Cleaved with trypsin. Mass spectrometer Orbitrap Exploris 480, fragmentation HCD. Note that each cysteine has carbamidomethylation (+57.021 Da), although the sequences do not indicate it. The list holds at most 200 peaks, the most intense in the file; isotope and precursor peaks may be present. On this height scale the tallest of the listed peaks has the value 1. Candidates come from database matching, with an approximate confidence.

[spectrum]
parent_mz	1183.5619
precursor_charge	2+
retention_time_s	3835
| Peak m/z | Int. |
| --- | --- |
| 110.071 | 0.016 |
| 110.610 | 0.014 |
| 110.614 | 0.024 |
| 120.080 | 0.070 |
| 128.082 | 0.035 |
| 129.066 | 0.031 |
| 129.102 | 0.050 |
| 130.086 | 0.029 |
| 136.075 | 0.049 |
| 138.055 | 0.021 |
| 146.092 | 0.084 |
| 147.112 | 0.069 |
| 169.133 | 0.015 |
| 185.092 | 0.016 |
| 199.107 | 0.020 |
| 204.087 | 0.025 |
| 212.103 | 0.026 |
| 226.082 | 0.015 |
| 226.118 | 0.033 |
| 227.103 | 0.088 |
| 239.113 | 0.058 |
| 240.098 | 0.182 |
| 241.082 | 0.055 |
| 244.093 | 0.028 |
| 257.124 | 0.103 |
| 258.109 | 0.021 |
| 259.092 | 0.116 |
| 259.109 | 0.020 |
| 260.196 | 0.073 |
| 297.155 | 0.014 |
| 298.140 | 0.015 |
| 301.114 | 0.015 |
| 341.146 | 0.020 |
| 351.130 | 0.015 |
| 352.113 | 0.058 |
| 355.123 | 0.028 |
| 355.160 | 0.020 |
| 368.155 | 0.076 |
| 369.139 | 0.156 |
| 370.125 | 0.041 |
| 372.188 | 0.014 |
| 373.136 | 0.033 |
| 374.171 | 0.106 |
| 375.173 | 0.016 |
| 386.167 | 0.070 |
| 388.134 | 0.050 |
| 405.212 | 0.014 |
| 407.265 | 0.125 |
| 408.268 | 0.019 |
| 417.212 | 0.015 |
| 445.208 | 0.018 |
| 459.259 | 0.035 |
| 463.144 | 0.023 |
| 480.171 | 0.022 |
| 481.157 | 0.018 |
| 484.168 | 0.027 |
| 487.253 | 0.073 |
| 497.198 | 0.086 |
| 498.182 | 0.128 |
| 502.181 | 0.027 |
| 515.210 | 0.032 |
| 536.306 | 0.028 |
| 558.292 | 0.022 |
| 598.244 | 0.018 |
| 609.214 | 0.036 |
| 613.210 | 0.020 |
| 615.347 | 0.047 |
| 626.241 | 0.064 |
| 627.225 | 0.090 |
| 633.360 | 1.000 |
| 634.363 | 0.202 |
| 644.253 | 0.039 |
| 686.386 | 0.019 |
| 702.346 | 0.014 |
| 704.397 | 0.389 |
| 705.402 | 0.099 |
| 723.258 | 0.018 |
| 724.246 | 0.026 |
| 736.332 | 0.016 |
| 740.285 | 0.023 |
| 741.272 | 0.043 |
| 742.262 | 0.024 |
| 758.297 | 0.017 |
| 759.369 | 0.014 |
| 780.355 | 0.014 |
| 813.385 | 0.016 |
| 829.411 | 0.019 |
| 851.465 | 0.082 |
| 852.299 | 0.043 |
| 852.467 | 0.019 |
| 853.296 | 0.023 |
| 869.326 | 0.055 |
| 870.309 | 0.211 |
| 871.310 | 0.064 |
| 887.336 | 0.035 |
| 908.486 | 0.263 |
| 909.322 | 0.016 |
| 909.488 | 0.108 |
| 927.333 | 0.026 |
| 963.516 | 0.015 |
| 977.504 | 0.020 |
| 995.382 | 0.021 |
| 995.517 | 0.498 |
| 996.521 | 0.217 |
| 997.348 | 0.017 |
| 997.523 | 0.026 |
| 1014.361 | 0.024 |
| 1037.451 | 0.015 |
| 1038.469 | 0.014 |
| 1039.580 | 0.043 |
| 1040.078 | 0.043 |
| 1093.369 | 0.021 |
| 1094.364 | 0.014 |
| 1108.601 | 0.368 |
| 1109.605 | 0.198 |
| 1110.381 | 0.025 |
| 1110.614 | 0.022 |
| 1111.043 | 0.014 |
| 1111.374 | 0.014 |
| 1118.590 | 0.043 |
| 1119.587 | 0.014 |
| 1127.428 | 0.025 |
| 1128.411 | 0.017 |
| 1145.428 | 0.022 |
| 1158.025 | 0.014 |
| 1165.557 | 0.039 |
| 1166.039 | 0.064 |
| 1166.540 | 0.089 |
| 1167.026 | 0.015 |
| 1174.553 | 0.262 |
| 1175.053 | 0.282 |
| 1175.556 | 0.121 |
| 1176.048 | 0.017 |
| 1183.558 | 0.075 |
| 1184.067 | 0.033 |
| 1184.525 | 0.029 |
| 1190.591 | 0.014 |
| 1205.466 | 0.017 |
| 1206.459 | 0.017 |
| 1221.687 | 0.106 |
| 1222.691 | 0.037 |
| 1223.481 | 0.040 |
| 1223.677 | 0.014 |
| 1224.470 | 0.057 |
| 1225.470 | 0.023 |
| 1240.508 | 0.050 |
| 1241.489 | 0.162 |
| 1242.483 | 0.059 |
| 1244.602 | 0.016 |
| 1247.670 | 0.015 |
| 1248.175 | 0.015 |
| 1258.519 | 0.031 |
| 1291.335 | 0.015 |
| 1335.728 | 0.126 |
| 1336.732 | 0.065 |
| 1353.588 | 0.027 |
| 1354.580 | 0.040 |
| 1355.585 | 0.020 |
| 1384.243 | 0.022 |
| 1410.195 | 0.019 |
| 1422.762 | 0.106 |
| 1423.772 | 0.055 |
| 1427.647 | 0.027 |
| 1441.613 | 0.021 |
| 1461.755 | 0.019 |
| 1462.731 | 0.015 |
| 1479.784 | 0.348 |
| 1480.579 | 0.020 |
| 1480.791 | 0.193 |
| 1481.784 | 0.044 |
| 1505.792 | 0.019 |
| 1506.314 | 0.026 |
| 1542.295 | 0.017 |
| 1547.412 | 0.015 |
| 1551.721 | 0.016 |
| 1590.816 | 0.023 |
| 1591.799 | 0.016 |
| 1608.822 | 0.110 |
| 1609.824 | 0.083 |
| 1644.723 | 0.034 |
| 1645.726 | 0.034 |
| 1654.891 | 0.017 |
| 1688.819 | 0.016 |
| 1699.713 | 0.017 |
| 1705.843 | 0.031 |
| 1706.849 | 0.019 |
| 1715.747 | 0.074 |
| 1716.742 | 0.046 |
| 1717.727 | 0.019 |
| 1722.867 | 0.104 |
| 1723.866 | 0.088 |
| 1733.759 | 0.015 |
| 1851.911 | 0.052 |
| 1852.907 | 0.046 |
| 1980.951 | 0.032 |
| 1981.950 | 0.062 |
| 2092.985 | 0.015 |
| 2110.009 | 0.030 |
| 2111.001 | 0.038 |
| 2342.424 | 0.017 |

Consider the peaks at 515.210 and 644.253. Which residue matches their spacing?
The gap amounts to 129.043; the matching residue is glutamate (E) at residue mass 129.043.

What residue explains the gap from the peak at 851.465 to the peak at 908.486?
The residue mass of glycine (G) is 57.021, which matches the gap of 57.021.

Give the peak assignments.
- 120.080: imm. F
- 129.102: y1-H2O
- 130.086: y1-NH3
- 147.112: y1
- 199.107: PE-CO internal
- 226.082: EN-H2O internal
- 227.103: PE internal
- 239.113: b2-H2O
- 240.098: b2-NH3
- 241.082: EE-H2O internal
- 244.093: EN internal
- 257.124: b2
- 258.109: QE internal
- 259.092: EE internal
- 260.196: y2
- 298.140: APE internal
- 301.114: NEG internal
- 355.123: EEN-H2O internal
- 368.155: b3-H2O
- 369.139: b3-NH3
- 370.125: EEE-H2O internal
- 372.188: GSNI internal
- 373.136: EEN internal
- 374.171: PEF internal
- 375.173: PEF internal isotope
- 386.167: b3
- 388.134: EEE internal
- 405.212: LSGF internal
- 407.265: y3
- 408.268: y3 isotope
- 445.208: FAPE internal
- 487.253: PEFL internal
- 497.198: b4-H2O
- 498.182: b4-NH3
- 502.181: EEEN internal
- 515.210: b4
- 536.306: y4
- 615.347: y5-H2O
- 626.241: b5-H2O
- 627.225: b5-NH3
- 633.360: y5
- 634.363: y5 isotope
- 644.253: b5
- 686.386: y6-H2O
- 704.397: y6
- 705.402: y6 isotope
- 740.285: b6-H2O
- 741.272: b6-NH3
- 758.297: b6
- 851.465: y7
- 852.467: y7 isotope
- 869.326: b7-H2O
- 870.309: b7-NH3
- 871.310: b7-NH3 isotope
- 887.336: b7
- 908.486: y8
- 909.488: y8 isotope
- 927.333: b8-NH3
- 977.504: y9-H2O
- 995.517: y9
- 996.521: y9 isotope
- 997.523: y9 2nd isotope
- 1014.361: b9-NH3
- 1108.601: y10
- 1109.605: y10 isotope
- 1110.614: y10 2nd isotope
- 1127.428: b10-H2O
- 1128.411: b10-NH3
- 1145.428: b10
- 1174.553: p-H2O(2+)
- 1175.053: p-H2O(2+) isotope
- 1175.556: p-H2O(2+) 2nd isotope
- 1176.048: p-H2O(2+) 3rd isotope
- 1183.558: p(2+)
- 1184.067: p(2+) isotope
- 1221.687: y11
- 1222.691: y11 isotope
- 1240.508: b11-H2O
- 1241.489: b11-NH3
- 1242.483: b11-NH3 isotope
- 1258.519: b11
- 1335.728: y12
- 1336.732: y12 isotope
- 1353.588: b12-H2O
- 1354.580: b12-NH3
- 1355.585: b12-NH3 isotope
- 1422.762: y13
- 1423.772: y13 isotope
- 1441.613: b13-NH3
- 1479.784: y14
- 1480.791: y14 isotope
- 1481.784: y14 2nd isotope
- 1590.816: y15-H2O
- 1591.799: y15-NH3
- 1608.822: y15
- 1609.824: y15 isotope
- 1644.723: b15-H2O
- 1645.726: b15-H2O isotope
- 1705.843: y16-NH3
- 1706.849: y16-NH3 isotope
- 1715.747: b16-H2O
- 1716.742: b16-H2O isotope
- 1722.867: y16
- 1723.866: y16 isotope
- 1733.759: b16
- 1851.911: y17
- 1852.907: y17 isotope
- 1980.951: y18
- 1981.950: y18 isotope
- 2092.985: y19-NH3
- 2110.009: y19
- 2111.001: y19 isotope

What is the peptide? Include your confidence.
QQEEENEGSNILSGFAPEFLK
Reliability: confident
Alternatives: nothing close

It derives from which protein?
Glycinin G2 (GY2, P04405, Glycine max), residues 207 to 227.

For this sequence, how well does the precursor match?
Compared with the calculated m/z (1183.5610), the error amounts to +0.8 ppm.

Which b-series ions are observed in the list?
b2, b3, b4, b5, b6, b7, b10, b11 and b16.